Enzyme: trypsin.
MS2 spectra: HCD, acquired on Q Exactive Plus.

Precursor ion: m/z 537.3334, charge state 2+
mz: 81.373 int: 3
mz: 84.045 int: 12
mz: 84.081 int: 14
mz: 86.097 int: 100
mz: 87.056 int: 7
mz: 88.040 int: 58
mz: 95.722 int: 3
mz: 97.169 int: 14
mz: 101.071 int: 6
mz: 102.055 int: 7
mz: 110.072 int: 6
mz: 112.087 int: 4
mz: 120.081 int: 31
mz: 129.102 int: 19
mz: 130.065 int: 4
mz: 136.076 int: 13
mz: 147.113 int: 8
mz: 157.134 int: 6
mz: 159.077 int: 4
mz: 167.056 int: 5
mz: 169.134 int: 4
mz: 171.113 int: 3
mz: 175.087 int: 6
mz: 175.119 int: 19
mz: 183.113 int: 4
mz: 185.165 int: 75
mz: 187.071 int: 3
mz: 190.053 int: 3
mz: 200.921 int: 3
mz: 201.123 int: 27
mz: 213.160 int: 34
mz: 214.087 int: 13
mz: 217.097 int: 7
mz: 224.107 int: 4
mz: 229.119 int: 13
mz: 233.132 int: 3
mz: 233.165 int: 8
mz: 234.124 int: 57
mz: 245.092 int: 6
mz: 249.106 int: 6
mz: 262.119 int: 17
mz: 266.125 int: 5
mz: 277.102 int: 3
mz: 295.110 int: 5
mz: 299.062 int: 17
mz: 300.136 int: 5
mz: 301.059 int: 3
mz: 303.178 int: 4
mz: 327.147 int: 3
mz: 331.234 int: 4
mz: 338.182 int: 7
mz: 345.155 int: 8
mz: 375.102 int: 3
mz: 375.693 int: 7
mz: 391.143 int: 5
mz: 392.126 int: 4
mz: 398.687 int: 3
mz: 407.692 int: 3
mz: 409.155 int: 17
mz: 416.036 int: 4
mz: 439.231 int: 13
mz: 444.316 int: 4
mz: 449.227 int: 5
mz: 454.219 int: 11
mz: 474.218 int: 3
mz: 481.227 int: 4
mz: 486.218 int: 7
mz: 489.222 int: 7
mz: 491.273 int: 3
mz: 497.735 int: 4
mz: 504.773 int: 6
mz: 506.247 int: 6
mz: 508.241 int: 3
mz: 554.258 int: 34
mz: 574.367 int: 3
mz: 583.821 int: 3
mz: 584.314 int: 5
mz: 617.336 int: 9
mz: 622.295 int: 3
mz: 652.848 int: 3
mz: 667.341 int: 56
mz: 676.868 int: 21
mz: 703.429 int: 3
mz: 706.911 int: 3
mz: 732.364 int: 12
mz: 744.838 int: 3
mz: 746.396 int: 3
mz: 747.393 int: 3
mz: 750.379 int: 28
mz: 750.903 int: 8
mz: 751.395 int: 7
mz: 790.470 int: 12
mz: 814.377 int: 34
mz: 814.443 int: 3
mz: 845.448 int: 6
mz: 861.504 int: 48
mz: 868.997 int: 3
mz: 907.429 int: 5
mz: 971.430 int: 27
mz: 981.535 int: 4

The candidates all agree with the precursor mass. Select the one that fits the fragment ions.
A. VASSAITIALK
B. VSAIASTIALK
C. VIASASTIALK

C fits best. Match counts for b and y ions: 4 for A, 4 for B and 7 for C.

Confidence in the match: good, 95%
Assigned peaks: 147.11 is y1 +K, 331.23 is y3 +AL, 444.32 is y4 +I, 703.43 is y7 +AST, 790.47 is y8 +S, 861.50 is y9 +A, 213.16 is b2 +VI, 129.10 is y1-H2O, 185.17 is a2, 84.08 is imm K-NH3, 86.10 is imm L/I
Likely also present: NFM[Oxidation]IDTYR (2+, m/z 538.25): 175.12 is y1, 262.12 is b2, 338.18 is y2, 409.16 is b3, 439.23 is y3, 554.26 is y4, 667.34 is y5, 814.38 is y6